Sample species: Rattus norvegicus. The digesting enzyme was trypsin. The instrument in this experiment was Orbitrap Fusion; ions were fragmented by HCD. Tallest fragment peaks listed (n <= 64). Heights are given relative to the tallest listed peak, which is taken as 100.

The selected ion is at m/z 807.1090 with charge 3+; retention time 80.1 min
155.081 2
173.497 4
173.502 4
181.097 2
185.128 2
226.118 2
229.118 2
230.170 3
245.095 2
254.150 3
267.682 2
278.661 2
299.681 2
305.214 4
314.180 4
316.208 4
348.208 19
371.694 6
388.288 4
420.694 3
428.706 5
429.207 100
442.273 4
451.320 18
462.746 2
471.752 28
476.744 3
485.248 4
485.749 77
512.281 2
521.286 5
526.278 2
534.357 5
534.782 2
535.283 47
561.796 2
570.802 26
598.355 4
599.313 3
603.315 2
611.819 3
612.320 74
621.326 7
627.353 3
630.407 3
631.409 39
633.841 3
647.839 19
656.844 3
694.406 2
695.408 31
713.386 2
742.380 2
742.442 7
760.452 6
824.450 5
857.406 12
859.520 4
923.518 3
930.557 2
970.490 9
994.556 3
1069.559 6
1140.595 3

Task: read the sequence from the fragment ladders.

Precursor neutral mass is 2418.305 Da (m/z 807.1090, charge state 3+).

y ladder, starting at 19.018 for water plus a proton, read from the C-terminus:
y1 451.320: +432.302 = K(+304.21)
y2 598.355: +147.035 = M(+15.99)
y3 695.408: +97.053 = P
y4 824.450: +129.042 = E
y5 923.518: +99.068 = V
y6 994.556: +71.038 = A
Last y ion to MH+: 1424.76 = a stretch of undetermined residues

b-ion ladder, read starting at the N-terminus, from a single proton (1.007):
b1 442.273: +441.266 = H with the terminal +304.21
b3 627.353: +185.080 = a gap (could be A + N, or G + Q, in either order)
b4 742.380: +115.027 = D
b5 857.406: +115.026 = D
b6 970.490: +113.084 = L/I
b7 1069.559: +99.069 = V
b8 1140.595: +71.036 = A

Given the precursor mass, the b ion at 1140.595 and the y ion at 994.556 break bonds that are 285.17 apart: a stretch of undetermined residues

Partial sequence: [TMTpro]-H<gap 185.080>DDLVA<gap 285.17>AVEPM[Oxidation]K[TMTpro]. Leu and Ile weigh the same, so both are written L.

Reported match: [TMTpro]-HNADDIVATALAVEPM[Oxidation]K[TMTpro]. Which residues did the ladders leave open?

- NA: calculated 185.080, observed 185.080
- TAL: calculated 285.169, observed 285.17
Calculated mass 2418.307 Da; observed 2418.305 Da.

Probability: 0.99
Peak identities:
y1	451.32
y2	598.36
y2(2+)	299.68
y3	695.41
y3(2+)	348.21
y4	824.45
y5	923.52
y6	994.56
b1	442.27
b2(2+)	278.66
b3	627.35
b3(2+)	314.18
b4	742.38
b4(2+)	371.69
b5	857.41
b5(2+)	429.21
b6	970.49
b6(2+)	485.75
b7	1069.56
b7(2+)	535.28
b8	1140.60
b8(2+)	570.80
b9(2+)	621.33
b10(2+)	656.84
b11(2+)	713.39
y2-CH4SO	534.36
y2-CH4SO(2+)	267.68
y3-CH4SO	631.41
y3-CH4SO(2+)	316.21
y4-CH4SO	760.45
y5-CH4SO	859.52
y6-CH4SO	930.56
b5-NH3(2+)	420.69
b6-H2O(2+)	476.74
b7-H2O(2+)	526.28
b8-H2O(2+)	561.80
b9-H2O(2+)	612.32
b10-H2O(2+)	647.84
internal AL	185.13
internal DI	229.12
internal PM[Oxidation]	245.10
cleaved tag	305.21